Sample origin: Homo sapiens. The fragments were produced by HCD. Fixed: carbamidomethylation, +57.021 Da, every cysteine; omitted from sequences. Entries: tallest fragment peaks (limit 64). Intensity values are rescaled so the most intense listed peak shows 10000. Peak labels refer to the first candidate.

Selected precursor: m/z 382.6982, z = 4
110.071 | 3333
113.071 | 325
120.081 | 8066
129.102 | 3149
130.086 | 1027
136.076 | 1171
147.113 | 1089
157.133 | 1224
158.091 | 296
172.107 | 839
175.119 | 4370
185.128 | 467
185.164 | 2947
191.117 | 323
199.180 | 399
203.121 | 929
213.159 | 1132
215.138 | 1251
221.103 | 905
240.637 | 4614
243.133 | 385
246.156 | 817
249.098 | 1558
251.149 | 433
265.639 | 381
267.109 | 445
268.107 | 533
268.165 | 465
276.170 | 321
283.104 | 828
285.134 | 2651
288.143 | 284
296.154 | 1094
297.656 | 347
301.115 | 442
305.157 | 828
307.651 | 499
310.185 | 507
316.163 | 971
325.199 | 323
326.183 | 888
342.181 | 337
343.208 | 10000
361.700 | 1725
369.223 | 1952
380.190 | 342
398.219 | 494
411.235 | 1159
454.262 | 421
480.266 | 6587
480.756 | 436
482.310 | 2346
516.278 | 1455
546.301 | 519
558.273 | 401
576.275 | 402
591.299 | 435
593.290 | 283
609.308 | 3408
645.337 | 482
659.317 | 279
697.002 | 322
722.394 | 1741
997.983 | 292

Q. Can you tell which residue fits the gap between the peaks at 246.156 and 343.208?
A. Gap: 97.052 | Match: proline (P) | Residue mass: 97.053

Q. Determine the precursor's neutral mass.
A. Taking the proton mass 1.00728 off the m/z and then multiplying by 4 gives 1526.764 Da.

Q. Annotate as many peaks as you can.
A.
ion	m/z
y1	175.12
y2	246.16
y3	343.21
y3 2+	172.11
y4	480.27
y4 2+	240.64
y5	609.31
y5 2+	305.16
y6	722.39
y6 2+	361.70
y7 2+	411.24
y10 3+	380.19
b2	276.17
b5	576.28
b10 2+	593.29
y1-NH3	158.09
y3-H2O	325.20
y3-NH3	326.18
y5-H2O	591.30
y5-H2O 2+	296.15
internal VL-CO	185.16
internal VL	213.16
internal LE-CO	215.14
internal LE	243.13
internal EH-H2O	249.10
internal EH	267.11
internal NEG-H2O	283.10
internal NEG	301.12
imm H	110.07
imm F	120.08

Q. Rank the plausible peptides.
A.
- FKNEGMVLEHPAR, probability 99%

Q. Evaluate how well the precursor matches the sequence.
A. The theoretical m/z is 382.6989, which gives an error of -1.8 ppm.